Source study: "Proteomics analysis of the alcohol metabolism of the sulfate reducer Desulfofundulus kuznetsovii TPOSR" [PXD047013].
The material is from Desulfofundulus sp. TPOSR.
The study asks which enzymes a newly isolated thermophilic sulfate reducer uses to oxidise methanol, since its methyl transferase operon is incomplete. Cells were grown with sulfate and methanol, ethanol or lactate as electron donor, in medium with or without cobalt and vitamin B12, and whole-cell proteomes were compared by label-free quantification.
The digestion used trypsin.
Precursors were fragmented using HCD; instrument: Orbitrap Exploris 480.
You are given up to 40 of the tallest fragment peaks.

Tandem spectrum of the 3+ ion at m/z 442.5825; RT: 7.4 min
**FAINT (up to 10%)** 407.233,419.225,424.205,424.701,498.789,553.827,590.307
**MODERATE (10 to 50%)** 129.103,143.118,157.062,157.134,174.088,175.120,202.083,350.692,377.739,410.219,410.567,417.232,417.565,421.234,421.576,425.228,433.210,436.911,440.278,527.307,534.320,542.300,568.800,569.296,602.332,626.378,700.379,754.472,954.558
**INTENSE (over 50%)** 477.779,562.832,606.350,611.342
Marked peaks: 440.278 y3, 527.307 y4, 626.378 y5, 754.472 y6, 377.739 y6^2+, 954.558 y8, 477.779 y8^2+, 534.320 y9^2+, 562.832 y10^2+, 606.350 y11^2+, 202.083 b2, 129.103 y1-H2O, 553.827 y10-H2O^2+, 174.088 a2, 436.911 precursor-NH3^3+
Likeliest peptide: NSGIAEKVSHRK
Probability correct: 99%
Mods: none; Molecular formula: C55H96N20O18; Monoisotopic mass: 1324.7211 Da; Precursor error: +3.4 ppm; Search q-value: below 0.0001